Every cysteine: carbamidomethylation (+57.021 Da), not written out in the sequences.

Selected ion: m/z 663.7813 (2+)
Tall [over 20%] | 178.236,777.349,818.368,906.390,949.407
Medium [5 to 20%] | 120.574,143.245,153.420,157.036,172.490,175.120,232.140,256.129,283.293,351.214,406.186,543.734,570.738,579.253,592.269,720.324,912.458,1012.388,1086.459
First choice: VSSM(ox)EGGAWCAR
Chance of being right: 0.99
Theoretical neutral mass: 1325.5493 Da; Precursor error: -0.9 ppm; Explained intensity: 52%; Cleavages seen: 7 of 11; Protein: Tumor necrosis factor alpha-induced protein 8-like protein isoform X2 (LOC118274212, A0A9R0EPL7); Order not shown by the fragments: V1-S2, S3-M4, G7-A8, C10-A11
Marked peaks: 175.120 = y1+ +R, 406.186 = y3+ +CA, 592.269 = y4+ +W, 720.324 = y6+ +GA, 777.349 = y7+ +G, 906.390 = y8+ +E, 570.738 = y10++ +SM(ox), 256.129 = b3-H2O+

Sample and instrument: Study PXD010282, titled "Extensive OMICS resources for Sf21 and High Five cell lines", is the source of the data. Species in the dataset: Spodoptera frugiperda and Trichoplusia ni. Protein digestion was performed with trypsin. The software merged each recognised isotope cluster into one peak at charge 1.